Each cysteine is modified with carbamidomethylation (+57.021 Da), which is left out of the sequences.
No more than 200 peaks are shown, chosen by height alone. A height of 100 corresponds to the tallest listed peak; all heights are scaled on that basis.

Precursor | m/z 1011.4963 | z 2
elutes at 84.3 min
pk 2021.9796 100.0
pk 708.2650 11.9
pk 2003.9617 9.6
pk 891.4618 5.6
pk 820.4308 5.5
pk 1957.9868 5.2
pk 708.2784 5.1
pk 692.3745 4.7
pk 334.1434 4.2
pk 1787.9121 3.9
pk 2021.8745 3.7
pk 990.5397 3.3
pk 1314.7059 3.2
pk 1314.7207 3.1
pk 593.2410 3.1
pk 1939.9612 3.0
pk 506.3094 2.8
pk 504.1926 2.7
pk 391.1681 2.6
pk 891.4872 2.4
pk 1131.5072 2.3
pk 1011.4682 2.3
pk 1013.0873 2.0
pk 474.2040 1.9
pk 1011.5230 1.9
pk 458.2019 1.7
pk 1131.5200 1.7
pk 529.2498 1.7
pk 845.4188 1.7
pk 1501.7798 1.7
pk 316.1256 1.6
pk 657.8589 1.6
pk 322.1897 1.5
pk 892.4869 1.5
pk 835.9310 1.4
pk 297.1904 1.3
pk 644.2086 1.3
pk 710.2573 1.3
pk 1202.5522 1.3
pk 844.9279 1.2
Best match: M[Oxidation]SVGMADPNLVAQGEALFR (confidence 99%)
Mass error: +3.5 ppm | Intensity explained: 74% | Backbone bonds with an ion: 11 of 18 | Observed mass: 2020.978 Da | Order not shown by the fragments: M1-S2, M5-A6, P8-L10, G14-E15, A16-L17, F18-R19
Fragment assignments: 2021.9796 (prec+), 708.2650 (b7+), 891.4618 (y8+), 820.4308 (y7+), 692.3745 (y6+), 334.1434 (b3+), 1787.9121 (y17+), 990.5397 (y9+), 1314.7207 (y12+), 593.2410 (b6+), 506.3094 (y4+), 504.1926 (b5-H2O+), 391.1681 (b4+), 1131.5200 (b11+), 657.8589 (y12++), 322.1897 (y2+), 835.9310 (y16-H2O++), 1202.5522 (b12+), 844.9279 (y16++)

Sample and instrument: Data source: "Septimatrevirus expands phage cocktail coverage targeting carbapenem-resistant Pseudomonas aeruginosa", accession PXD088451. Protease: trypsin. Source instrument: timsTOF HT.